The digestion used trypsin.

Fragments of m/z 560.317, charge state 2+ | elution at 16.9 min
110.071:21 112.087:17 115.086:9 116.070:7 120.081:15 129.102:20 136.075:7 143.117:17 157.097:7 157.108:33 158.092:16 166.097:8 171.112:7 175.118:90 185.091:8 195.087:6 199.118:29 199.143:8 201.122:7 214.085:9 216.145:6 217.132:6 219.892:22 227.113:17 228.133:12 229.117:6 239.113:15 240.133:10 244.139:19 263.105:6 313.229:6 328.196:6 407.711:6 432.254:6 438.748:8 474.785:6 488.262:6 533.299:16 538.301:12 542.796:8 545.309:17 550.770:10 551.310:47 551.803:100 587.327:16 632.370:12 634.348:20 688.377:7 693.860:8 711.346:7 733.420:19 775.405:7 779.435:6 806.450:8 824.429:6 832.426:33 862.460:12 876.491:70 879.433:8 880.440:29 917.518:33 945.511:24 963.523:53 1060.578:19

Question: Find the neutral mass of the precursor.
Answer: (m/z − 1.00728) × 2 = 1118.619 Da.

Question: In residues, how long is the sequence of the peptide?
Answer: 10 residues in total.

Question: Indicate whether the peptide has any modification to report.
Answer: None to report.

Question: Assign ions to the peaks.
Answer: y1 +R = 175.12, y4 +SGI = 432.25, y5 +T = 533.30, y6 +V = 632.37, y7 +F = 779.44, y8 +P = 876.49, y8^2 = 438.75, y9 +S = 963.52, b2 +RS = 244.14, b4 +PF = 488.26, b5 +V = 587.33, b6 +T = 688.38, b7 +S = 775.41, b8 +G = 832.43, b9 +I = 945.51, y1-18 = 157.11, y1-17 = 158.09, y3-17 = 328.20, b2-17 = 227.11, b8-18^2 = 407.71, a2 = 216.15, a9 = 917.52, precursor-18^2 = 551.31, precursor-17^2 = 551.80, int(GI-28) = 143.12, int(SP-28) = 157.10, int(GI) = 171.11, int(SP) = 185.09, int(VT) = 201.12, imm(R-17) = 112.09, imm(F) = 120.08

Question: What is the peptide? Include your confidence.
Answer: RSPFVTSGIR
Probability: 0.99

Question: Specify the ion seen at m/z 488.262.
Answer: mz=488.262; ion=b4; description=the first 4 residues (RSPF), charge 1+

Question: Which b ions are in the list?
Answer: b2, b4, b5, b6, b7, b8 and b9.

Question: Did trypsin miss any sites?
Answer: Missed cleavages: 1; C-terminal to R1.

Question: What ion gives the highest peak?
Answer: That peak, m/z 551.803, is precursor-17^2: the whole peptide after loss of ammonia.